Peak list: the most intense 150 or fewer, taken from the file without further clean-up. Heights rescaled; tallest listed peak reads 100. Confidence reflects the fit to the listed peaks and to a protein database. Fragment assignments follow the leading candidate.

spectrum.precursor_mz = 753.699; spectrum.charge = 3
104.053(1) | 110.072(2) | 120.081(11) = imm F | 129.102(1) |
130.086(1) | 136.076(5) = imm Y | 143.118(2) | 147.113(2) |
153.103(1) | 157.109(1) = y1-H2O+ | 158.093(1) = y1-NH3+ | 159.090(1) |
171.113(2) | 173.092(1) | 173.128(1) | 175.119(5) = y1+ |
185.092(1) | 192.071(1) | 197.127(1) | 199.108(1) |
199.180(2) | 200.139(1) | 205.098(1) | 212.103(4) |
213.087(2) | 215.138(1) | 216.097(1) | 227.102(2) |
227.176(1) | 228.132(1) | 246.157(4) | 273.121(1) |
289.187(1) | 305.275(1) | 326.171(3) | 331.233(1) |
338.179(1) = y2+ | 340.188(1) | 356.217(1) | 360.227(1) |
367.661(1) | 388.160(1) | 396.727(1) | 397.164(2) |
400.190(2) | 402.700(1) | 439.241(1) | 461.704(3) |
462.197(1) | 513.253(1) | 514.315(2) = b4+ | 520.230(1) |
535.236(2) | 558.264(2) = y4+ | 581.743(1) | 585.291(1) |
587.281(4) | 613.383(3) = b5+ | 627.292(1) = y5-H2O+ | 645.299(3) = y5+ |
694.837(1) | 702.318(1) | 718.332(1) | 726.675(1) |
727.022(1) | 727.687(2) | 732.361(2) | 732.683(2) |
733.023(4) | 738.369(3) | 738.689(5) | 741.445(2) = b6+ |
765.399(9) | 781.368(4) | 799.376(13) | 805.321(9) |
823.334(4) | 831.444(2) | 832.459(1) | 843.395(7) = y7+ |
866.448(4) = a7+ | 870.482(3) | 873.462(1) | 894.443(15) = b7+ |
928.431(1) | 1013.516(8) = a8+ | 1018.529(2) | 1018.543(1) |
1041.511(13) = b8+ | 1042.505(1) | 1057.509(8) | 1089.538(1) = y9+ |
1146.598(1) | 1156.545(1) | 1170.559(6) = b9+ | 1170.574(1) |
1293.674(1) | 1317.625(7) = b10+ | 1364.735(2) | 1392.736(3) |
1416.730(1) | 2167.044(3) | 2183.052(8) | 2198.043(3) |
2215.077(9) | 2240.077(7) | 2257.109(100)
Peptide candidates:
1. RLPFVQEFEFVPTSGYYR, carrying an aluminium ion in place of three protons (+23.958 Da) at an undetermined site [very likely, 90%]
Source protein: Sporulation-control protein spo0M (spo0M, P71088) | Location: 168-185 | Organism: Bacillus subtilis | Measured neutral mass: 2258.075 Da

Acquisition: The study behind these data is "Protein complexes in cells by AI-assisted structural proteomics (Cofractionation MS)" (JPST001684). The sample comes from Bacillus subtilis subsp. subtilis str. 168. Experimental condition: strain: 168. The protease used was trypsin. The measurements were made on Q Exactive.